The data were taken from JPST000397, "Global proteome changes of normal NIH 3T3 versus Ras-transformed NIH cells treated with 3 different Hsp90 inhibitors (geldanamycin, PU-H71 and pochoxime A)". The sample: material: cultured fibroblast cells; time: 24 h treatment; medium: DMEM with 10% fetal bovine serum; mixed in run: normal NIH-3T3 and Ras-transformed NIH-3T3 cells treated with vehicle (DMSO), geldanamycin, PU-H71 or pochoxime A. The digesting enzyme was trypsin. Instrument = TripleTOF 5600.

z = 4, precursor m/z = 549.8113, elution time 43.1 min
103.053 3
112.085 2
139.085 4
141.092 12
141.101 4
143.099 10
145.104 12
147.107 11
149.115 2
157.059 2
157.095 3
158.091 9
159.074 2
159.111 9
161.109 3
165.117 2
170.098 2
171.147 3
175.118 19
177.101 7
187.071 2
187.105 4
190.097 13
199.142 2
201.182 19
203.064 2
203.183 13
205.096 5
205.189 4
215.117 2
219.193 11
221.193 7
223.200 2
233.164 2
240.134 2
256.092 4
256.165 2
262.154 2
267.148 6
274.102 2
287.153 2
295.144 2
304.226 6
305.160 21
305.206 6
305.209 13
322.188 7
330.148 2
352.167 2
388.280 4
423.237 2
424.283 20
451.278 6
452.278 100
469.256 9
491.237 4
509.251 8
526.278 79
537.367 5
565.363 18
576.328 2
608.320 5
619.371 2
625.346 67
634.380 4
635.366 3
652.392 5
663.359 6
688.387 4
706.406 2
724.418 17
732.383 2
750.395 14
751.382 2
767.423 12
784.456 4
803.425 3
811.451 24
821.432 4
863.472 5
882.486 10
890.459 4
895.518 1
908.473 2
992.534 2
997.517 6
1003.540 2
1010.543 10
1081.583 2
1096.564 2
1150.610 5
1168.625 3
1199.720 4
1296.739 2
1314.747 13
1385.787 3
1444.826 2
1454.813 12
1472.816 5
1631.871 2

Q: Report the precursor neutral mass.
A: It comes to 2195.216 Da, via (m/z − 1.00728) × 4.

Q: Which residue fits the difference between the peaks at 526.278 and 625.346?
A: The residue matching the gap of 99.068 is valine (V), residue mass 99.068.

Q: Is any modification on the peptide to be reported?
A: Yes. To be listed: an iTRAQ 8-plex tag on the N-terminus and an iTRAQ 8-plex tag on K5.

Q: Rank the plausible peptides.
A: (itraq8)-FISDK(itraq8)DASVVGFFR
Probability: 99%
Other possibilities: none

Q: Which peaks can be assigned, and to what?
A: Imm-R-NH3 112.085, internal VG 157.095, y1-NH3 158.091, internal VV-CO 171.147, y1 175.118, internal GF-CO 177.101, internal DA 187.071, internal VV 199.142, internal SD 203.064, internal GF 205.096, internal DAS-H2O 256.092, internal VVG 256.165, internal FF-CO 267.148, internal DAS 274.102, internal FF 295.144, y2-NH3 305.160, y2 322.188, internal GFF 352.167, a1 424.283, b1 452.278, y3 469.256, y4-NH3 509.251, y4 526.278, a2 537.367, b2 565.363, y5-NH3 608.320, internal K(itraq8)DA 619.371, y5 625.346, b3-H2O 634.380, internal SDK(itraq8) 635.366, b3 652.392, internal DK(itraq8)D 663.359, y10-H2O(2+) 706.406, y6 724.418, internal SDK(itraq8)D 750.395, b4 767.423, y7 811.451, y8 882.486, y9 997.517, b5 1199.720, b6-H2O 1296.739, b6 1314.747, b7 1385.787, a8 1444.826, b8-H2O 1454.813, b8 1472.816, y12 1631.871

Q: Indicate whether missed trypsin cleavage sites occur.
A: 1 missed: after K5.

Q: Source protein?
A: Protein disulfide-isomerase A3 (Pdia3, P27773), residues 148 to 161.